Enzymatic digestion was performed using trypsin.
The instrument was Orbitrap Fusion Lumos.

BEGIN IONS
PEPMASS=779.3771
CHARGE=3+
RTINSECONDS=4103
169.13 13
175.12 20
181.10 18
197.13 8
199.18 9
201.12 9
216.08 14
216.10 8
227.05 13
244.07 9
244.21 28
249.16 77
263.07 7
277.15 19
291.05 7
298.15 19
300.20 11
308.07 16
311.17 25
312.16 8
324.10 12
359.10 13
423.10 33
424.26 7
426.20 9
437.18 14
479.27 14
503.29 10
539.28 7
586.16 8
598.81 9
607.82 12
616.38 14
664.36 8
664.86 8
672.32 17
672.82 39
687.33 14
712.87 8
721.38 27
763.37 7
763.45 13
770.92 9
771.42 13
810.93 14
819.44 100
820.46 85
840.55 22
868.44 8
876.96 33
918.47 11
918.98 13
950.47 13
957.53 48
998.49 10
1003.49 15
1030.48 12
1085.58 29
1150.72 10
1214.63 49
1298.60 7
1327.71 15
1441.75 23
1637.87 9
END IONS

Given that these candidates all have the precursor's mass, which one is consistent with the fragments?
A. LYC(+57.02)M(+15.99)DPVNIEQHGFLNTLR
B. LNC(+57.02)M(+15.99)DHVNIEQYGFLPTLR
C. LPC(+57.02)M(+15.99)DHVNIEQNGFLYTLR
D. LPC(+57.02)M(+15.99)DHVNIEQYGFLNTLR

Option: A; peptide: LYC(+57.02)M(+15.99)DPVNIEQHGFLNTLR. Matched b and y ions stand at 21 for A, 2 for B, 1 for C and 5 for D.

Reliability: 0.99
Fragment matches:
- 175.12: y(1)
- 503.29: y(4)
- 616.38: y(5)
- 763.45: y(6)
- 957.53: y(8)
- 479.27: y(8)++
- 1085.58: y(9)
- 1214.63: y(10)
- 607.82: y(10)++
- 1327.71: y(11)
- 664.36: y(11)++
- 1441.75: y(12)
- 721.38: y(12)++
- 770.92: y(13)++
- 1637.87: y(14)
- 819.44: y(14)++
- 876.96: y(15)++
- 950.47: y(16)++
- 1030.48: y(17)++
- 687.33: y(17)+++
- 277.15: b(2)
- 437.18: b(3)
- 598.81: y(10)-H2O++
- 712.87: y(12)-NH3++
- 810.93: y(14)-NH3++
- 868.44: y(15)-NH3++
- 918.47: y(16)-CH4SO++
- 998.49: y(17)-CH4SO++
- 249.16: a(2)
- 169.13: int(PV-CO)
- 197.13: int(PV)
- 216.10: int(NT)
- 263.07: int(M(+15.99)D)
- 308.07: int(C(+57.02)M(+15.99))
- 311.17: int(PVN)
- 312.16: int(DPV)
- 324.10: int(YC(+57.02))
- 423.10: int(C(+57.02)M(+15.99)D)
- 424.26: int(PVNI)
- 426.20: int(DPVN)
- 586.16: int(YC(+57.02)M(+15.99)D)
- 664.86: y(11)++ isotope
- 771.42: y(13)++ isotope
- 918.98: y(16)-CH4SO++ isotope